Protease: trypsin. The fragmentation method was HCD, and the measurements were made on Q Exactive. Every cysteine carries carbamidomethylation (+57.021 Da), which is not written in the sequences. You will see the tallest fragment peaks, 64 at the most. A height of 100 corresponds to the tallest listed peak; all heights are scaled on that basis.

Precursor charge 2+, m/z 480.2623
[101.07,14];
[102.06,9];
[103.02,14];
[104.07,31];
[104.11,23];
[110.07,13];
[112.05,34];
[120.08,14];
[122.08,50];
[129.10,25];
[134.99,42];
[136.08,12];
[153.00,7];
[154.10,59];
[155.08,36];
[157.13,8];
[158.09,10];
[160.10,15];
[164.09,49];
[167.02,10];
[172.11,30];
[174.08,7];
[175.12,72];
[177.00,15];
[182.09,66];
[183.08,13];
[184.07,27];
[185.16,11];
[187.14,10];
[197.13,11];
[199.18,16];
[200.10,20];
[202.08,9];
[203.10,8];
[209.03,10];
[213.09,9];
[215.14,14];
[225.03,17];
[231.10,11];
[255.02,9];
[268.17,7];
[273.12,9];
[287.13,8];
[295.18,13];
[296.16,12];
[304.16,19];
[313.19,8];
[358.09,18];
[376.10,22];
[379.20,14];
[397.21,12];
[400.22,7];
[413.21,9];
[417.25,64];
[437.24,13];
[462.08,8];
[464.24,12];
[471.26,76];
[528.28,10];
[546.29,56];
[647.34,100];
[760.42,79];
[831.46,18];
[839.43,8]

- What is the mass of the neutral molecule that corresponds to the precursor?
  The calculation (m/z − 1.00728) × 2 returns 958.510 Da.

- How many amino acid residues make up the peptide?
  The peptide is 8 residues long.

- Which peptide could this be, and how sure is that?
  QALTELER [very high, 99%]

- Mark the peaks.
  a1 = 101.07, Imm-E = 102.06, y1-NH3 = 158.09, a2 = 172.11, y1 = 175.12, b2-H2O = 182.09, b2-NH3 = 183.08, int LT-CO = 187.14, int LT-H2O = 197.13, b2 = 200.10, int TE-CO = 203.10, int TE-H2O = 213.09, int LT = 215.14, int TE = 231.10, y2-NH3 = 287.13, b3-H2O = 295.18, b3-NH3 = 296.16, y2 = 304.16, b3 = 313.19, b4-NH3 = 397.21, y3-NH3 = 400.22, y3 = 417.25, precursor-H2O++ = 471.26, y4-H2O = 528.28, y4 = 546.29, y5 = 647.34, y6 = 760.42, y7 = 831.46

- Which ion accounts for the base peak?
  Identity of m/z 647.34: y5 - the last 5 residues (TELER), charge 1+.

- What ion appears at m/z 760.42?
  Ion y6 is the peak at m/z 760.42: the last 6 residues (LTELER), charge 1+.